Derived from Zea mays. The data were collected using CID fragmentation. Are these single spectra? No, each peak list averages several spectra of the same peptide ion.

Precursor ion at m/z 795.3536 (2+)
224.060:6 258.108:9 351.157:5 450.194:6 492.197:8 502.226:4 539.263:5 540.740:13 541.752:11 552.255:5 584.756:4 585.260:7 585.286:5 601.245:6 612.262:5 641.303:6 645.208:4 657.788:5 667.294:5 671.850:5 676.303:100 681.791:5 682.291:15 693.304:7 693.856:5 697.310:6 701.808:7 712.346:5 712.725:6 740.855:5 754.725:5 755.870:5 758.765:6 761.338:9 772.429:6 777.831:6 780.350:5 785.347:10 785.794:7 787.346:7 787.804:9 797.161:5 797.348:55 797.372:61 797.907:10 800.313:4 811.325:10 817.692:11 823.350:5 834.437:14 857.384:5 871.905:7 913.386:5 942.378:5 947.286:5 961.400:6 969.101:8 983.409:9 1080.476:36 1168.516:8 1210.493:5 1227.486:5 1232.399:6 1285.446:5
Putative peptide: STSFSPATEAM(ox)SETK (confidence 0.90)
PTMs: oxidation on M11 | Formula: C65H104N16O28S | Share of listed intensity explained: 19% | Cleavages seen: 5 of 14 | Residues whose order the peaks leave open: S1-S3, F4-S5, A7-T8, A10-K15
Peak labels:
224.060 6 unassigned
258.108 9 b_3-H2O
351.157 5 unassigned
450.194 6 unassigned
492.197 8 b_5-H2O
502.226 4 unassigned
539.263 5 unassigned
540.740 13 y_10^2
541.752 11 unassigned
552.255 5 unassigned
584.756 4 unassigned
585.260 7 unassigned
585.286 5 unassigned
601.245 6 unassigned
612.262 5 unassigned
641.303 6 unassigned
645.208 4 unassigned
657.788 5 y_12^2
667.294 5 unassigned
671.850 5 unassigned
676.303 100 unassigned
681.791 5 unassigned
682.291 15 y_6
693.304 7 unassigned
693.856 5 unassigned
697.310 6 unassigned
701.808 7 unassigned
712.346 5 unassigned
712.725 6 unassigned
740.855 5 unassigned
754.725 5 unassigned
755.870 5 unassigned
758.765 6 unassigned
761.338 9 b_8-H2O
772.429 6 unassigned
777.831 6 unassigned
780.350 5 unassigned
785.347 10 unassigned
785.794 7 unassigned
787.346 7 unassigned
787.804 9 unassigned
797.161 5 unassigned
797.348 55 unassigned
797.372 61 unassigned
797.907 10 unassigned
800.313 4 unassigned
811.325 10 y_7
817.692 11 unassigned
823.350 5 unassigned
834.437 14 unassigned
857.384 5 unassigned
871.905 7 unassigned
913.386 5 unassigned
942.378 5 unassigned
947.286 5 unassigned
961.400 6 b_10-H2O
969.101 8 unassigned
983.409 9 y_9
1080.476 36 y_10
1168.516 8 unassigned
1210.493 5 unassigned
1227.486 5 unassigned
1232.399 6 unassigned
1285.446 5 unassigned